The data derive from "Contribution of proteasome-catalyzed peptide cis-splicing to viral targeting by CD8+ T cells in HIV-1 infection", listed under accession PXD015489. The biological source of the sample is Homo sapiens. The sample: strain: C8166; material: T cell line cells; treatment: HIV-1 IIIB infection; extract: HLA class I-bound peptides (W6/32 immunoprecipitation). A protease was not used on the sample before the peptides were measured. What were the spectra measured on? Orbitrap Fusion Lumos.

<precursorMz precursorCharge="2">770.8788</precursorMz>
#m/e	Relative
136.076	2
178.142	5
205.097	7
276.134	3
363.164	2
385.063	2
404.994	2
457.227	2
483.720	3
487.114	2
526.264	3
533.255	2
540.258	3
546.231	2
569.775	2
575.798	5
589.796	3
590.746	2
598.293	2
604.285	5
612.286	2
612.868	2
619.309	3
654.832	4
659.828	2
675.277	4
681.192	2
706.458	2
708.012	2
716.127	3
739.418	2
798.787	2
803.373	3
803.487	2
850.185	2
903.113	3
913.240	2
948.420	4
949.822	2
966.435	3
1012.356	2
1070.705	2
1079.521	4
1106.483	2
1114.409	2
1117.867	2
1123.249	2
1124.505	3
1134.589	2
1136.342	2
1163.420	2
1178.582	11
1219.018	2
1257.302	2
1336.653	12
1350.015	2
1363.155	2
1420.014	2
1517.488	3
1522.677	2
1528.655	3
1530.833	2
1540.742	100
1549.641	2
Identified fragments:
136.076: imm Y
205.097: y1
276.134: y2
363.164: y3
483.720: b7(2+)
540.258: b8(2+)
546.231: b4
589.796: b9(2+)
619.309: y10-H2O(2+)
659.828: b11-H2O(2+)
675.277: b5
803.373: b6
948.420: b7-H2O
966.435: b7
1079.521: b8
1178.582: b9
1336.653: b11
1540.742: precursor
Shortlist:
1. REMEEKYIVSAW - 99%
Modifications: none; Bonds covered: 8 of 11; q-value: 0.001; Precursor neutral mass: 1539.743 Da; Residues the ladder does not order: R1-E4